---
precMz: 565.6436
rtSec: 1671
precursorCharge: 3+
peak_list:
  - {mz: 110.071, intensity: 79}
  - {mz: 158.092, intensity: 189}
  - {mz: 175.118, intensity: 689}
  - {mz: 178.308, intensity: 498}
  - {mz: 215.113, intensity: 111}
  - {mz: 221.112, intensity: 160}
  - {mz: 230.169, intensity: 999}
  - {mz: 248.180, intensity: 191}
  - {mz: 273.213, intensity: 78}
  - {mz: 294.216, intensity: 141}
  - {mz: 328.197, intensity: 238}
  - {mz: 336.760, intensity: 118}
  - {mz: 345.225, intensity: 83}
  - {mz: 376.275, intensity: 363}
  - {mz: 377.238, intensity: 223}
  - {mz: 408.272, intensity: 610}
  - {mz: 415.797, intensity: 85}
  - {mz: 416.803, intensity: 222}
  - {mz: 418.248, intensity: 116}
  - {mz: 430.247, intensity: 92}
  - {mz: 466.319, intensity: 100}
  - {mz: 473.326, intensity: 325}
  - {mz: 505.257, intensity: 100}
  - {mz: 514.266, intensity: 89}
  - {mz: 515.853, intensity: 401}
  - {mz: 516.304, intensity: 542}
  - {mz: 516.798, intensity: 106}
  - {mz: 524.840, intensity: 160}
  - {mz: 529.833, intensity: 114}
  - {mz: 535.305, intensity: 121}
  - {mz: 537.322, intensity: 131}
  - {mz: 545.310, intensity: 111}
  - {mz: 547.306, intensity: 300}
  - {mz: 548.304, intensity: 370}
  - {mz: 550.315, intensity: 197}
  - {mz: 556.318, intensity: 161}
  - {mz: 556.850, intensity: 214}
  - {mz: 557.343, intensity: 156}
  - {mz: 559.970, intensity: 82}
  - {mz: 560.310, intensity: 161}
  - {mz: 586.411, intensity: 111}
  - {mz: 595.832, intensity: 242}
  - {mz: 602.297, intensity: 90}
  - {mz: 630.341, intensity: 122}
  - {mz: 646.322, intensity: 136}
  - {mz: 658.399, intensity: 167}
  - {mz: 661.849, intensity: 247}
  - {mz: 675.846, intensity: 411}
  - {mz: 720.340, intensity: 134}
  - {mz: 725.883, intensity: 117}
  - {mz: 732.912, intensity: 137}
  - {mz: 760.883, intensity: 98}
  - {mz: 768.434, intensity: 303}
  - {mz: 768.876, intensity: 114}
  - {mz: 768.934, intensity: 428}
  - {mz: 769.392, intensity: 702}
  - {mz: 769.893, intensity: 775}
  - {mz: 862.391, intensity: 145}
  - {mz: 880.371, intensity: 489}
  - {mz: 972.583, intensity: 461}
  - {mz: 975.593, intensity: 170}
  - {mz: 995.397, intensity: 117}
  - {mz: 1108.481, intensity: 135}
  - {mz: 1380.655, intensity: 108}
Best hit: [TMT6plex]-K[TMT6plex]IDC[Carbamidomethyl]GSAC[Carbamidomethyl]VAR
Confidence: 0.99
Chemical formula: C64[13C]8H125N19[15N]2O21S2
Calculated monoisotopic mass: 1693.9009 Da
Error: +4.7 ppm
Explained intensity: 32%
Residues whose order the peaks leave open: V9-A10
Assigned peaks:
m/z 175.12: y(1)
m/z 345.23: y(3)
m/z 505.26: y(4)
m/z 720.34: y(7)
m/z 880.37: y(8)
m/z 995.40: y(9)
m/z 1108.48: y(10)
m/z 294.22: b(1)(2+)
m/z 408.27: b(3)(2+)
m/z 516.80: b(5)(2+)
m/z 560.31: b(6)(2+)
m/z 595.83: b(7)(2+)
m/z 675.85: b(8)(2+)
m/z 158.09: y(1)-NH3
m/z 328.20: y(3)-NH3
m/z 559.97: p-NH3(3+)
m/z 230.17: tag ion

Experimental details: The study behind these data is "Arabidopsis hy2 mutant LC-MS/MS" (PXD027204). Sample origin: Arabidopsis thaliana. The study asks how the phytochromobilin synthase gene HY2 takes part in the salt stress response of Arabidopsis. Seedlings of wild type (Col-4) and the hy2 mutant were treated with 200 mM NaCl or water (mock) for 5 h. Proteins were compared by TMT6-labelled quantitative proteomics with peptide pre-fractionation. Conditions of this sample: strain: Col-4; material: seedlings; genotype: wild type; medium: half-strength Murashige and Skoog, 1% sucrose, agar; fraction: 5. Peptides were generated by digestion with trypsin. How were the spectra acquired? On Orbitrap Fusion Lumos, using HCD.